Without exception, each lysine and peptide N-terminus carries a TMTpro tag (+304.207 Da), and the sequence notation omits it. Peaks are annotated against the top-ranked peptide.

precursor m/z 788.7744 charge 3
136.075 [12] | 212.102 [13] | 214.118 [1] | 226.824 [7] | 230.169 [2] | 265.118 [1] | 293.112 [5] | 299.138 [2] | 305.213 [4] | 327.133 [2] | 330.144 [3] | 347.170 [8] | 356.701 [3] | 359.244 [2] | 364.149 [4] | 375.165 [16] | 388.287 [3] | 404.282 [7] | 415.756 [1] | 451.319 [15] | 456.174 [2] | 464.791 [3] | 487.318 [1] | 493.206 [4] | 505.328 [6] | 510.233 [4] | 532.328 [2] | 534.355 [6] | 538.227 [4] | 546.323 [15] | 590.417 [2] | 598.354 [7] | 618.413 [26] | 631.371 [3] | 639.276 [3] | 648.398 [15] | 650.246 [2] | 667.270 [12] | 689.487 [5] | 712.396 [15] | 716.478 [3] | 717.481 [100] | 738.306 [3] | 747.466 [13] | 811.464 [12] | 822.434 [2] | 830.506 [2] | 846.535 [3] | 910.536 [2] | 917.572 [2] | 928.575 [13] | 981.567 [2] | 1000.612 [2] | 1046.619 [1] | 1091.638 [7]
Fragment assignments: 451.319 -> y1 | 598.354 -> y2 | 712.396 -> y3 | 356.701 -> y3²⁺ | 811.464 -> y4 | 910.536 -> y5 | 981.567 -> y6 | 404.282 -> b1 | 505.328 -> b2 | 618.413 -> b3 | 717.481 -> b4 | 928.575 -> b6 | 1091.638 -> b7 | 534.355 -> y2-CH4SO | 648.398 -> y3-CH4SO | 747.466 -> y4-CH4SO | 846.535 -> y5-CH4SO | 917.572 -> y6-CH4SO | 1046.619 -> y7-CH4SO | 487.318 -> b2-H2O | 590.417 -> a3 | 689.487 -> a4 | 212.102 -> int. PN | 214.118 -> int. VN | 265.118 -> int. YE-CO | 293.112 -> int. YE | 299.138 -> int. YY-CO | 327.133 -> int. YY | 364.149 -> int. YEA | 375.165 -> int. PNY | 456.174 -> int. YYE | 538.227 -> int. PNYY | 667.270 -> int. PNYYE | 738.306 -> int. PNYYEA | 136.075 -> imm. Y | 305.213 -> intact tag
Top hit: VTLVPNYYEAVVNM(+15.99)K (0.99)
PTMs: oxidation on M14
Calculated mass: 2363.3056 Da
Error: -1.8 ppm
Share of listed intensity explained: 83%
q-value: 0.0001
Protein match: peptidylprolyl isomerase (ppiD, Q6MRQ5)
Protein positions: 188-202
Species: Bdellovibrio bacteriovorus
Order taken from the database: P5-N6, Y8-E9

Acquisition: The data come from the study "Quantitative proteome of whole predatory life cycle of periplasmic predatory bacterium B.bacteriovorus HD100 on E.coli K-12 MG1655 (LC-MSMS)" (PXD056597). organism=Bdellovibrio bacteriovorus HD100. Digestion of the proteins employed trypsin. Spectra from Orbitrap Fusion Lumos.